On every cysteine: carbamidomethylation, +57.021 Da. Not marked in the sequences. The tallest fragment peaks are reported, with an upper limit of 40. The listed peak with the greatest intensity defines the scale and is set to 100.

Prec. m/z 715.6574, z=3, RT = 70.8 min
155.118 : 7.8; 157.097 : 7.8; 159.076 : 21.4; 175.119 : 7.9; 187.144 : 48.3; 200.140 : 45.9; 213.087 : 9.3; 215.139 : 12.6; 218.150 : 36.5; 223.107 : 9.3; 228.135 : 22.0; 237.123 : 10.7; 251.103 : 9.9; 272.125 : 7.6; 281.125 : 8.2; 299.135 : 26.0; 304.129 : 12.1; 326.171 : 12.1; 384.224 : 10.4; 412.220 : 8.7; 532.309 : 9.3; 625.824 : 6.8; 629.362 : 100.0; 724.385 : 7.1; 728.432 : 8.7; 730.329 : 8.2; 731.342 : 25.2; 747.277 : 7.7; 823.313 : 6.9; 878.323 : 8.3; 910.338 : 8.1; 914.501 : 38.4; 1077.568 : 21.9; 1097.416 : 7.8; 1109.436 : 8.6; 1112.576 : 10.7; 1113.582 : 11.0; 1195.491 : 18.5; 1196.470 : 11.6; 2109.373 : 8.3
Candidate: GTYSMEFDHYGEVPSNIAK
Confidence: 90%
Modifications: none | Calculated mass: 2143.9521 Da | Mass error: -0.8 ppm | Backbone bonds with an ion: 7 of 18 | Observed mass: 2143.950 Da
Interpreted peaks:
218.150 → y2
532.309 → y5
629.362 → y6
728.432 → y7
914.501 → y9
1077.568 → y10
159.076 → b2
200.140 → y2-H2O
304.129 → b3-H2O
281.125 → internal PSN-H2O
299.135 → internal PSN
326.171 → internal EVP
412.220 → internal PSNI

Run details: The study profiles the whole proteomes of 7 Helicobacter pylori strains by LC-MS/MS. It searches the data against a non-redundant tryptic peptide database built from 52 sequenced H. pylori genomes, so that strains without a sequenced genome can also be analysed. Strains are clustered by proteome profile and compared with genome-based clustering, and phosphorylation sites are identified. Sample conditions: organism: Helicobacter pylori. Proteolysis was carried out with trypsin.